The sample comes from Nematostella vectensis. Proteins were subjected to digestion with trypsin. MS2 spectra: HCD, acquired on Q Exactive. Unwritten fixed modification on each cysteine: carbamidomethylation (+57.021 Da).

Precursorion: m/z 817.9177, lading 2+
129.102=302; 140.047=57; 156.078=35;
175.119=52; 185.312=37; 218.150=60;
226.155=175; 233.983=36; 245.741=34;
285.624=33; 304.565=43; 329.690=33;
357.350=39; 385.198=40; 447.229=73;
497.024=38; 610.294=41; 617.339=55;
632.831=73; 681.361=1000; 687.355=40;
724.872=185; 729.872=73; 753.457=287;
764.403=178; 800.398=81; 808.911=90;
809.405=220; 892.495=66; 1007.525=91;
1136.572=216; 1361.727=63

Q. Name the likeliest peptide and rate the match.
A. WSPKEDKFAVGSGAR
Assignment confidence: 99%

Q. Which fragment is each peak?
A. 175.12 -> y1, 226.16 -> int. PK, 447.23 -> y5, 610.29 -> b5-H2O, 617.34 -> y7, 632.83 -> y12++, 681.36 -> y13++, 724.87 -> y14++, 764.40 -> y8, 808.91 -> p-H2O++, 809.41 -> p-NH3++, 892.50 -> y9, 1007.53 -> y10, 1136.57 -> y11, 1361.73 -> y13

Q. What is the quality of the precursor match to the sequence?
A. We calculate m/z 817.9179, so the error is -0.2 ppm.